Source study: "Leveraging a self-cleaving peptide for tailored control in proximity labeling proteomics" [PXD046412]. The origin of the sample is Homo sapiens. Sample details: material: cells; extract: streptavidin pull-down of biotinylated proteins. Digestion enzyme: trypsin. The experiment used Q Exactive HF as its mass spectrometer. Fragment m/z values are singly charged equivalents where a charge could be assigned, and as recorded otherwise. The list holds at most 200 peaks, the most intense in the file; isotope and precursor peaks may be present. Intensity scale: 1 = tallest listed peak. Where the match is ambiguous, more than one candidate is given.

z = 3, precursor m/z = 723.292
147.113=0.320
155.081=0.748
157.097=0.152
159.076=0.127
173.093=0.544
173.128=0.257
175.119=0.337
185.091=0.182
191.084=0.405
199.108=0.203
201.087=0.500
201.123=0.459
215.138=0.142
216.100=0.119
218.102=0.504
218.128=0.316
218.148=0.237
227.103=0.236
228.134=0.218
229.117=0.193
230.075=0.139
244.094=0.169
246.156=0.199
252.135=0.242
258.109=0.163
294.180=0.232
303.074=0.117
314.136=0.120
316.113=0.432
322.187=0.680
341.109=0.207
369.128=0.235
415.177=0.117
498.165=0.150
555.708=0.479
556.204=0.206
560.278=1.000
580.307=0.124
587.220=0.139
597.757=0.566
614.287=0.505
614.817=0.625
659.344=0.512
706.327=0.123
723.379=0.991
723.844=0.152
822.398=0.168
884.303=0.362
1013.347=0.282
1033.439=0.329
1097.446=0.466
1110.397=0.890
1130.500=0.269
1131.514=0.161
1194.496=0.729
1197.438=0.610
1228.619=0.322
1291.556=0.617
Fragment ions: y1 at 147.113, a2 at 173.093, b2 at 201.087, internal SPE at 314.136, b3 at 316.113, y2 at 369.128, y3 at 498.165, y8^2 at 555.708, y6 at 884.303, y7 at 1013.347, y8 at 1110.397, y9 at 1197.438
Suggested sequence: AEDIENDALSPEEQEEC(+119.00)K
Conf.: 0.90
Formula: C85H134N22O40S2 | Calculated mass: 2166.8569 Da | Matched intensity: 25% | Bonds covered: 9 of 17 | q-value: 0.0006 | Observed mass: 2166.854 Da | Residues whose order the peaks leave open: A1-E2, I4-L9, E13-E15